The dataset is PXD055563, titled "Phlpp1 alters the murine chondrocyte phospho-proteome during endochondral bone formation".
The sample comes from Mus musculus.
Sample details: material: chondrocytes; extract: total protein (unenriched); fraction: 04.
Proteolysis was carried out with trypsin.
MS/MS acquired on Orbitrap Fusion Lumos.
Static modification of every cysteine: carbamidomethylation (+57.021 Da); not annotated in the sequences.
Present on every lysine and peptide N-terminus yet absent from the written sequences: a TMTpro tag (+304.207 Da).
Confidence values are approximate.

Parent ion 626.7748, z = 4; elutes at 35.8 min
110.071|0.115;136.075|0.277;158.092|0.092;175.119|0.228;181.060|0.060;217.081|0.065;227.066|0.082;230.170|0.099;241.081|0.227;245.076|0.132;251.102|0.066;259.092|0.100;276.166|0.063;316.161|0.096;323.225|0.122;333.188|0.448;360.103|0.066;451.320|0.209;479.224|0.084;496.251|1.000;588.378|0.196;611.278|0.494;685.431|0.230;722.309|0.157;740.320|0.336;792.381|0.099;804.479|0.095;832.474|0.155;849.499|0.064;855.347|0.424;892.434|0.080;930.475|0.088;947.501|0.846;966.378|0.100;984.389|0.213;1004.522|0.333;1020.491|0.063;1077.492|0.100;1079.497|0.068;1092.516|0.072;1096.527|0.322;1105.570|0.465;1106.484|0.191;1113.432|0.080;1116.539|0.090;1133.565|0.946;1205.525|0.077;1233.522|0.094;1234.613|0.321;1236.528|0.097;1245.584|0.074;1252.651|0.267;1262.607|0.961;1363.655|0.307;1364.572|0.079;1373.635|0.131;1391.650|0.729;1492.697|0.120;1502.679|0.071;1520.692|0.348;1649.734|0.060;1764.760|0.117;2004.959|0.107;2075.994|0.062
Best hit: RFSHDGEEEEEDEDYGTR [near certain]
Modifications: only the fixed ones | Chemical formula: C97[13C]7H151N27[15N]2O43 | Monoisotopic mass: 2503.0696 Da | Mass error: +0.2 ppm | Share of listed intensity explained: 80% | Protein: Zinc finger CCCH domain-containing protein 14 (Zc3h14, Q8BJ05) | Precursor neutral mass: 2503.070 Da | Order not fixed by the main ion series: R1-H4
Identified fragments: 175.12 -> y1; 276.17 -> y2; 333.19 -> y3; 496.25 -> y4; 611.28 -> y5; 740.32 -> y6; 855.35 -> y7; 984.39 -> y8; 1113.43 -> y9; 832.47 -> b4; 947.50 -> b5; 1004.52 -> b6; 1133.57 -> b7; 1262.61 -> b8; 1391.65 -> b9; 1520.69 -> b10; 1649.73 -> b11; 1764.76 -> b12; 158.09 -> y1-NH3; 316.16 -> y3-NH3; 479.22 -> y4-NH3; 722.31 -> y6-H2O; 966.38 -> y8-H2O; 930.48 -> b5-NH3; 1116.54 -> b7-NH3; 1245.58 -> b8-NH3; 1373.64 -> b9-H2O; 1502.68 -> b10-H2O; 804.48 -> a4; 1105.57 -> a7; 1234.61 -> a8; 1363.66 -> a9; 1492.70 -> a10; 217.08 -> ED-CO internal; 227.07 -> ED-H2O internal; 241.08 -> EE-H2O internal; 245.08 -> ED internal; 259.09 -> EE internal; 360.10 -> DED internal; 110.07 -> H immonium; 136.08 -> Y immonium